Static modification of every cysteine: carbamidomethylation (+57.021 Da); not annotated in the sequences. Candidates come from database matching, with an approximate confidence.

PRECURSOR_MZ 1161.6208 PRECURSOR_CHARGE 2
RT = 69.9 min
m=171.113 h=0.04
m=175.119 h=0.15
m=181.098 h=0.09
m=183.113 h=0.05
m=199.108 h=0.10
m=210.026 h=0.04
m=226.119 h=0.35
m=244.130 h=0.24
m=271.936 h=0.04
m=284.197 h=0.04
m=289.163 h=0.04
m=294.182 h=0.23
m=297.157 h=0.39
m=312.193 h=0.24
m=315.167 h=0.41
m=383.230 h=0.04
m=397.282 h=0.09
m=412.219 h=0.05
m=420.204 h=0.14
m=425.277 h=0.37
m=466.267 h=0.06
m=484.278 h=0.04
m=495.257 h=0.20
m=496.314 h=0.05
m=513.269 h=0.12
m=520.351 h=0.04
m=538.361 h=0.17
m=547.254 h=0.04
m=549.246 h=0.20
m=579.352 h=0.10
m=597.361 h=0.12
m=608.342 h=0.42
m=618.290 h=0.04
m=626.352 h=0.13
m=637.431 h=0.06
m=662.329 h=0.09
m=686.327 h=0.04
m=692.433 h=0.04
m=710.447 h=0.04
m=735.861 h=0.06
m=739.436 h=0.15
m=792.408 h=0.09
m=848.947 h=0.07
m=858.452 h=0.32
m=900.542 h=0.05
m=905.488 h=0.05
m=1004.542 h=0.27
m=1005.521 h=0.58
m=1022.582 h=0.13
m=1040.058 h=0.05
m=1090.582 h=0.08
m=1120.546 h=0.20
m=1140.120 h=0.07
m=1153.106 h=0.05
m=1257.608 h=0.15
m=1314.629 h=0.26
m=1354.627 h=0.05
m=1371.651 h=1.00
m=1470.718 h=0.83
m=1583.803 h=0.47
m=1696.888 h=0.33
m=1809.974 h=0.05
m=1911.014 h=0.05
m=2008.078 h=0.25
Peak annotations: 175.119: y1+ +R, 289.163: y2+ +N, 420.204: y3+ +M, 549.246: y4+ +E, 662.329: y5+ +I, 858.452: y7+ +PV, 1005.521: y8+ +F, 1120.546: y9+ +D, 1257.608: y10+ +H, 1314.629: y11+ +G, 1371.651: y12+ +G, 686.327: y12++, 1470.718: y13+ +V, 735.861: y13++, 1583.803: y14+ +I, 792.408: y14++, 1696.888: y15+ +L, 848.947: y15++, 1809.974: y16+ +L, 905.488: y16++, 1911.014: y17+ +T, 2008.078: y18+ +P, 1004.542: y18++, 1040.058: y19++ +A, 1090.582: y20++ +T, 244.130: b2+ +(+43.01)-VT, 315.167: b3+ +A, 412.219: b4+ +P, 513.269: b5+ +T, 626.352: b6+ +L, 739.436: b7+ +L, 1354.627: y12-NH3+, 226.119: b2-H2O+, 297.157: b3-H2O+, 495.257: b5-H2O+, 608.342: b6-H2O+, 1153.106: parent-NH3++, 171.113: internal-PT-CO, 181.098: internal-PT-H2O, 199.108: internal-PT, 294.182: internal-PTL-H2O, 312.193: internal-PTL, 383.230: internal-APTL, 425.277: internal-PTLL, 538.361: internal-PTLLI, 637.431: internal-PTLLIV
Possible peptides:
1) (+43.01)-VTAPTLLIVGGHDFPVIEMNR (90%)
Chemical formula: C104H168N28O30S
Theoretical neutral mass: 2321.2202 Da
Share of listed intensity explained: 90%
Cleavages seen: 19 of 20
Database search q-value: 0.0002
Protein's organism: Candidatus Nitrospira
Precursor neutral mass: 2321.227 Da
Residues whose order the peaks leave open: P15-V16

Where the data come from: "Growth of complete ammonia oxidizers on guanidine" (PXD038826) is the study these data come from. Sample organism: Candidatus Nitrospira inopinata. Protease used: trypsin. The mass spectrometer used was Q Exactive HF, with HCD as the fragmentation method.